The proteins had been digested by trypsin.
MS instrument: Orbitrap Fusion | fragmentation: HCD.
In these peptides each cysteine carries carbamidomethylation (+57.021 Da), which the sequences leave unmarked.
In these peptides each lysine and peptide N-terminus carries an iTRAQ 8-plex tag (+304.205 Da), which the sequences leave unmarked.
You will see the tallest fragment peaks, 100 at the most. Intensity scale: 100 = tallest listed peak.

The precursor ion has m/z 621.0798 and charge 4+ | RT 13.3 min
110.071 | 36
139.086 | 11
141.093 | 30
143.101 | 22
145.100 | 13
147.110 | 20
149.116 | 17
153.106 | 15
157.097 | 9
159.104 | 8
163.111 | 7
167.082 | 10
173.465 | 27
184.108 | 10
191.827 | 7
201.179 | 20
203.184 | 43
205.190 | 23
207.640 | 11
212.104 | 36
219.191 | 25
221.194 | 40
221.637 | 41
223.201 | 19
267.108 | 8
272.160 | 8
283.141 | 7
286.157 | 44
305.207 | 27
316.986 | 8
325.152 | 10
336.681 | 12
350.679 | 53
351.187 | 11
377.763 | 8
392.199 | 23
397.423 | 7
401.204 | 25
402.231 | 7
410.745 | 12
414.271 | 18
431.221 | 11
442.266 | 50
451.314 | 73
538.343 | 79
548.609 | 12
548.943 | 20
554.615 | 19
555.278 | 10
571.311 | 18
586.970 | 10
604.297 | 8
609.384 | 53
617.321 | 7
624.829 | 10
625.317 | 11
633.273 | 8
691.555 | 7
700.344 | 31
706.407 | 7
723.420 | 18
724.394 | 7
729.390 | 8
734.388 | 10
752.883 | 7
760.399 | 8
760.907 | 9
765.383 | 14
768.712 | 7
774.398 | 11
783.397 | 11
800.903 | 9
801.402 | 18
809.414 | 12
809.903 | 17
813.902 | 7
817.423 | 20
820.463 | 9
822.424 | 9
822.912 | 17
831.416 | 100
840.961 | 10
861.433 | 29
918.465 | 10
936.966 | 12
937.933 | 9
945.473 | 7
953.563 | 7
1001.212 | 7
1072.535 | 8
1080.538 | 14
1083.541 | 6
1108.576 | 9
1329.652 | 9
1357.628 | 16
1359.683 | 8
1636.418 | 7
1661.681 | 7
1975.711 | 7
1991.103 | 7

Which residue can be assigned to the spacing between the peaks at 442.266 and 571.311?
The gap is 129.045, which matches glutamate (E), residue mass 129.043.

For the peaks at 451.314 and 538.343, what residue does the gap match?
Between the peaks lies a gap of 87.029, matching serine (S), for which the residue mass is 87.032.

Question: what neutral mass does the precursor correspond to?
It comes to 2480.290 Da, via (m/z − 1.00728) × 4.

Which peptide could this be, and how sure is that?
HEETPGHRPTTNPNASK 0.99

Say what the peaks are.
110.07 is immonium H | 184.11 is internal-NP-CO | 212.10 is internal-NP | 221.64 is b1 2+ | 283.14 is internal-PNA | 286.16 is b2 2+ | 350.68 is b3 2+ | 351.19 is internal-GHR | 392.20 is b4-H2O 2+ | 401.20 is b4 2+ | 402.23 is y5-NH3 2+ | 410.75 is y5 2+ | 414.27 is a1 | 442.27 is b1 | 451.31 is y1 | 538.34 is y2 | 554.62 is b12 3+ | 571.31 is b2 | 586.97 is b13 3+ | 609.38 is y3 | 624.83 is b8 2+ | 700.34 is b3 | 706.41 is y4-NH3 | 723.42 is y4 | 765.38 is b11-H2O 2+ | 774.40 is b11 2+ | 783.40 is b4-H2O | 801.40 is b4 | 820.46 is y5 | 822.42 is b12-H2O 2+ | 822.91 is b12-NH3 2+ | 831.42 is b12 2+ | 840.96 is y13 2+ | 936.97 is b14 2+

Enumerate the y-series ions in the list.
y1, y2, y3, y4, y5 and y13.

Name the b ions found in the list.
b1, b2, b3, b4, b8, b11, b12, b13 and b14.

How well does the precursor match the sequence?
The computed m/z is 621.0818; the error is therefore -3.2 ppm.